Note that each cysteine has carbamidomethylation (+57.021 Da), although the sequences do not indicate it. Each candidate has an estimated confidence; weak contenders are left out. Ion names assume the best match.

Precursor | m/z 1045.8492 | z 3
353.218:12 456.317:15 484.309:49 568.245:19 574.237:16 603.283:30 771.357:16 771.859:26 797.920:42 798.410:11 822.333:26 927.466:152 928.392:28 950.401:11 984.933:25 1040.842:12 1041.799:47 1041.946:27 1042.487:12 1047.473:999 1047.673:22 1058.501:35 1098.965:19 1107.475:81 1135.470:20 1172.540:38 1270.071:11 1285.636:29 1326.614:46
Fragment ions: 484.309 b5 | 1326.614 y22^2 | 797.920 b15^2 | 771.859 y12^2 13C | 771.357 y12^2 | 456.317 a5 | 353.218 b4-18
Match: GISLLPLSEHGYQQAPYEEITQEEFEK, possible
Measured neutral mass: 3134.526 Da

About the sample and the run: Species of origin: Candidatus Lokiarchaeum ossiferum. Experimental condition: material: formaldehyde-crosslinked cell lysate; treatment: anti-Lokiactin antibody pull-down; extract: immunoprecipitation, on-bead digest. Digest: trypsin. Analysis was carried out on timsTOF HT.